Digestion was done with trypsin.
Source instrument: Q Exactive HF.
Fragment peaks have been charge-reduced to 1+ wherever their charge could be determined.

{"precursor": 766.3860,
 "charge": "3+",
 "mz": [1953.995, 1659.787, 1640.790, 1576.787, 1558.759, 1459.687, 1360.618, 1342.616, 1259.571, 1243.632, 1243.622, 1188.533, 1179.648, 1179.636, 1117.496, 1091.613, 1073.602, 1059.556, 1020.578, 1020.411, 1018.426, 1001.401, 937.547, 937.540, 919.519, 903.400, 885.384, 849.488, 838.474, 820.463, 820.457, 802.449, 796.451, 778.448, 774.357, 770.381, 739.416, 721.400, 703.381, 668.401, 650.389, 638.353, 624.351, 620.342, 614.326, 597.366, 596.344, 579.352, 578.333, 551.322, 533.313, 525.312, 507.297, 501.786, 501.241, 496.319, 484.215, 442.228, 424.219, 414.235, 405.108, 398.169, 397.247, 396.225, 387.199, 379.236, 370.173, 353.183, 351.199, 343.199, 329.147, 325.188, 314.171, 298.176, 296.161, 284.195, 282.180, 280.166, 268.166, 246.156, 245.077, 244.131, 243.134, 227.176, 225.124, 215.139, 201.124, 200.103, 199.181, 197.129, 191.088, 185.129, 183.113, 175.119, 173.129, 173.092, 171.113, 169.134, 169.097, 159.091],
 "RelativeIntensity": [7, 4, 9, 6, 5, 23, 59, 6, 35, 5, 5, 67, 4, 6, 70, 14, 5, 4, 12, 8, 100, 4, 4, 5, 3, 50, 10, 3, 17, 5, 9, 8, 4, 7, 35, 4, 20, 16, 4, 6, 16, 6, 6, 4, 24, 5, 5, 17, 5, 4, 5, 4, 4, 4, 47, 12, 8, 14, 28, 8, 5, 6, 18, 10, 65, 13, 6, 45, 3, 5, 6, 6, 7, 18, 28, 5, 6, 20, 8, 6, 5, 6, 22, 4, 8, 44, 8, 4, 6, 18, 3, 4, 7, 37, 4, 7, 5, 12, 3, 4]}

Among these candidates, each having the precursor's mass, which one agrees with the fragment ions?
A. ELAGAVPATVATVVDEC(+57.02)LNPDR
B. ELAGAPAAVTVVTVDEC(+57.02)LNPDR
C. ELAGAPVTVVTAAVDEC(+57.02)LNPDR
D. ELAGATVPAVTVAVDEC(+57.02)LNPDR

Answer C: ELAGAPVTVVTAAVDEC(+57.02)LNPDR. Match counts for b and y ions: 13 for A, 11 for B, 19 for C and 13 for D.

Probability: 99%
Peak labels: 1018.43 = y8, 1117.50 = y9, 1188.53 = y10, 387.20 = y3, 1360.62 = y12, 903.40 = y7, 501.24 = y4, 353.18 = b4-H2O, 215.14 = a2, 175.12 = y1, 774.36 = y6, 1259.57 = y11, 424.22 = b5-H2O, 296.16 = b3-H2O, 614.33 = y5, 1459.69 = y13, 243.13 = b2, 280.17 = int. PVT-H2O, 197.13 = int. PV, 397.25 = int. PVTV, 298.18 = int. PVT, 838.47 = b9, 442.23 = b5, 1091.61 = b12-H2O, 169.13 = int. PV-CO, 1020.58 = b11-H2O, 885.38 = y7-H2O, 820.46 = b9-H2O, 268.17 = int. APV, 225.12 = b2-H2O, 414.24 = a5, 201.12 = int. VT, 484.22 = y4-NH3, 173.09 = int. TA, 314.17 = b3, 183.11 = int. VT-H2O, 370.17 = y3-NH3, 638.35 = b7, 244.13 = int. TAA, 325.19 = int. LNP, 1342.62 = y12-H2O, 405.11 = int. DEC(+57.02), 1558.76 = y14, 597.37 = int. PVTVVT, 937.54 = b10, 245.08 = int. DE, 171.11 = int. AV, 343.20 = int. VTAA, 620.34 = b7-H2O, 173.13 = int. VT-CO, 185.13 = int. LA, 200.10 = int. AGA, 1001.40 = y8-NH3, 169.10 = int. AP, 919.52 = b10-H2O